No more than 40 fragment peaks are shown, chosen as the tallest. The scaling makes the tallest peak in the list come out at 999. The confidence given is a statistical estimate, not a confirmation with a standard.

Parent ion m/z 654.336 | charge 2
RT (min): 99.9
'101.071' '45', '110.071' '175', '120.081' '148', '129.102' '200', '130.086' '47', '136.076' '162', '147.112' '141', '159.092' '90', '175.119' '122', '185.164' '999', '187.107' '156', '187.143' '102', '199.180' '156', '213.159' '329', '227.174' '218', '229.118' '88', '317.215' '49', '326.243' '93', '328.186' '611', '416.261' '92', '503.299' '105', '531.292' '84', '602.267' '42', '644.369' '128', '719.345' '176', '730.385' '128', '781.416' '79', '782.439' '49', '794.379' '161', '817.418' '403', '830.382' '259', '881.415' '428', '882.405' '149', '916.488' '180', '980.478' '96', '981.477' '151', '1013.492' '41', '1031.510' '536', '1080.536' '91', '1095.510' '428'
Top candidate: VIDVSGSM[+15.9949]WGIK
How sure: 0.98
Elemental formula: C58H94N14O18S; Monoisotopic mass: 1306.6591 Da; Bonds covered: 7 of 11; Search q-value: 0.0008; Precursor neutral mass: 1306.657 Da; Cleavage: one end was not made by the enzyme
Annotation: y1 147.112; y3 317.215; y4 503.299; y7 794.379; y8 881.415; y9 980.478; y10 1095.510; b2 213.159; b3 328.186; y1-H2O 129.102; y1-NH3 130.086; y6-H2O 719.345; y7-CH4SO 730.385; y8-CH4SO 817.418; y9-CH4SO 916.488; y10-CH4SO 1031.510; a2 185.164; internal VS 187.107; internal ID 229.118; immonium W 159.092

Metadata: Digestion protease: trypsin. Measured on Q Exactive Plus.